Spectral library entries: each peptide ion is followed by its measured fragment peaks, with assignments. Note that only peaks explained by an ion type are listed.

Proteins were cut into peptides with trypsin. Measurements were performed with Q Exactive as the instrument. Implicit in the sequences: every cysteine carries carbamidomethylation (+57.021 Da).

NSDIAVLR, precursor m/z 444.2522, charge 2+
458.310 / 100.0 <y4+>
571.395 / 68.7 <y5+>
175.119 / 67.7 <y1+>
686.419 / 36.2 <y6+>
202.083 / 27.7 <b2+>
174.088 / 27.6 <a2+>
387.272 / 26.5 <y3+>
271.177 / 26.3 <y2-NH3+>
185.056 / 16.6 <b2-NH3+>
288.204 / 15.7 <y2+>
773.456 / 14.1 <y7+>
201.124 / 12.8 <internal DI-CO>
158.093 / 12.6 <y1-NH3+>
300.156 / 11.5 <internal DIA>
171.113 / 10.7 <internal AV>
317.110 / 9.6 <b3+>
229.118 / 8.8 <internal DI>
185.128 / 8.2 <internal IA>
184.072 / 8.1 <b2-H2O+>
143.118 / 7.9 <internal AV-CO>
Posterior probability: 99%

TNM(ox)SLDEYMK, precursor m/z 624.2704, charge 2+
147.113 / 100.0 <y1+>
129.103 / 84.1 <y1-H2O+>
136.076 / 81.9 <immonium Y>
278.154 / 75.6 <y2+>
216.099 / 73.5 <b2+>
685.289 / 70.5 <y5+>
885.408 / 65.4 <y7+>
130.087 / 63.6 <y1-NH3+>
441.218 / 51.5 <y3+>
798.371 / 44.8 <y6+>
104.054 / 44.3 <immonium M>
570.261 / 43.2 <y4+>
245.079 / 38.3 <internal DE>
408.142 / 35.7 <internal DEY>
968.440 / 34.0 <y8-CH4SO+>
199.072 / 29.3 <b2-NH3+>
198.089 / 26.6 <b2-H2O+>
102.055 / 21.8 <immonium E>
552.253 / 20.3 <y4-H2O+>
445.195 / 18.6 <internal SLDE>
867.394 / 15.6 <y7-H2O+>
Posterior probability: 99%